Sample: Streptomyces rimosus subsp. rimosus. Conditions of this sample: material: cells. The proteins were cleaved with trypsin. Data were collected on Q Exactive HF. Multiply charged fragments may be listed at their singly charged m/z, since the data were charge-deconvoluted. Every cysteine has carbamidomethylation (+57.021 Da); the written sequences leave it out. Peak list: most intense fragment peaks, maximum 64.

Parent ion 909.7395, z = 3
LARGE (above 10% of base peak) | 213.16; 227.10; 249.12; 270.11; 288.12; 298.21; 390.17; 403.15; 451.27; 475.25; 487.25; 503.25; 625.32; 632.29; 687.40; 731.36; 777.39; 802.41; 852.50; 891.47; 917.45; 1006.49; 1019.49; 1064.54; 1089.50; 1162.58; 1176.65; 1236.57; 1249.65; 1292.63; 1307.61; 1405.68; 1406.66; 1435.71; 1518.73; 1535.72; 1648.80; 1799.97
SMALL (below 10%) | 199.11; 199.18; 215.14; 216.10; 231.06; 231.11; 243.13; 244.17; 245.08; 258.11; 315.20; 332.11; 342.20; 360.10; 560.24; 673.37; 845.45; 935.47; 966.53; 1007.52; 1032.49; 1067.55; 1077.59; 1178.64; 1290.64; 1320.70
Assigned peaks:
451.27: y3
687.40: y5
802.41: y6
917.45: y7
1032.49: y8
1089.50: y9
1236.57: y10
1307.61: y11
1406.66: y12
1535.72: y13
1648.80: y14
1019.49: y17++
288.12: b3
403.15: b4
270.11: b3-H2O
199.11: int PE-CO
215.14: int IE-CO
227.10: int PE
231.06: int DD
243.13: int IE
245.08: int DE
332.11: int TDD
342.20: int IEV
360.10: int DDE
390.17: int PEY
503.25: int PEYI
632.29: int PEYIE
731.36: int PEYIEV
Best match: ATDDESAPEYIEVAFGDDDHVYLR (prob. 0.99)
Molecular formula: C119H171N29O45
Precursor mass error: -0.6 ppm
Explained intensity: 62%
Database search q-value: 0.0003
From protein: DUF397 domain-containing protein (SRIMR7_16875, A0ABY3Z0K1)
Protein positions: 16-39
Organism: Streptomyces rimosus